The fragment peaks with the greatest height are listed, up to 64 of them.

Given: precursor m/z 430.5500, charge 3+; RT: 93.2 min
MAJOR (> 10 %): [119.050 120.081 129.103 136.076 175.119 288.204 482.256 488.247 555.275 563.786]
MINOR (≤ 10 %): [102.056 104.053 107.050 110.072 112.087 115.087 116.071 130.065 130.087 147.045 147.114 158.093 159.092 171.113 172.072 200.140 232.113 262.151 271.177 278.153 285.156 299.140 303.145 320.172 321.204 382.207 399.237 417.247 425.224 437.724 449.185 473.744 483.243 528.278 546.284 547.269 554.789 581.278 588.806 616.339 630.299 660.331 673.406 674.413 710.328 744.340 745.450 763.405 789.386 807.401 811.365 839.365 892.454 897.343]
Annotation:
y1	175.119
y2	288.204
y3	417.247
y4	546.284
y5	660.331
y6	807.401
y7++	482.256
y8++	563.786
b4	630.299
b5	744.340
y1-NH3	158.093
y2-NH3	271.177
y3-H2O	399.237
y4-H2O	528.278
y6-H2O	789.386
y7-NH3++	473.744
y8-NH3++	555.275
a2	299.140
int YR	320.172
immonium E	102.056
immonium R-NH3	112.087
immonium F	120.081
immonium Y	136.076
Peptide matches:
1) YYRFNEELR (90%)
Formula: C59H84N16O17 | Calculated mass: 1288.6200 Da | From protein: Matrix metalloproteinase-14 (MMP14, P50281) | Neutral mass: 1288.628 Da | Residues the ladder does not order: none

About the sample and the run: Organism(s): Homo sapiens. Method used for fragmentation: HCD.